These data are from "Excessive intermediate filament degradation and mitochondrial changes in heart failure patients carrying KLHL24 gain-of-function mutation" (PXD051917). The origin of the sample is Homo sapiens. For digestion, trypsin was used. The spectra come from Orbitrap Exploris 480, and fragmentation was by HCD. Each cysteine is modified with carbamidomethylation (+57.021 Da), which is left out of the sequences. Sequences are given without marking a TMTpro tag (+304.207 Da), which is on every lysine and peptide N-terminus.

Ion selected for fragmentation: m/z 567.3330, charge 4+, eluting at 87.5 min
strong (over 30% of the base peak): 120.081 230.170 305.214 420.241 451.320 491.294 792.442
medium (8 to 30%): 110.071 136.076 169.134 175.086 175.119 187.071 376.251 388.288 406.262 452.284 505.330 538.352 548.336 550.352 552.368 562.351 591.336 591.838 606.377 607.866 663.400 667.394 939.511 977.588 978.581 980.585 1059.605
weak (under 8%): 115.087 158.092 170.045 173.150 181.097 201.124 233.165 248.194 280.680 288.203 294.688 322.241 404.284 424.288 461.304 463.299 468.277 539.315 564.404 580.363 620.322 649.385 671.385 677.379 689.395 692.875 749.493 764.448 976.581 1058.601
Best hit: TVTGEFIDKESK, 0.99
Mass error: -0.4 ppm | Share of listed intensity explained: 44% | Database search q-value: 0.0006 | Taxon: Homo sapiens | Stretches of unproven order: none
Assignments: y1+ 451.320 | y2+ 538.352 | y3+ 667.394 | y4++ 550.352 | y5++ 607.866 | b1+ 406.262 | b2+ 505.330 | b3+ 606.377 | b4+ 663.400 | b5+ 792.442 | b6+ 939.511 | y3-H2O+ 649.385 | a5+ 764.448 | int(DKE) 677.379 | F immonium 120.081 | cleaved tag 305.214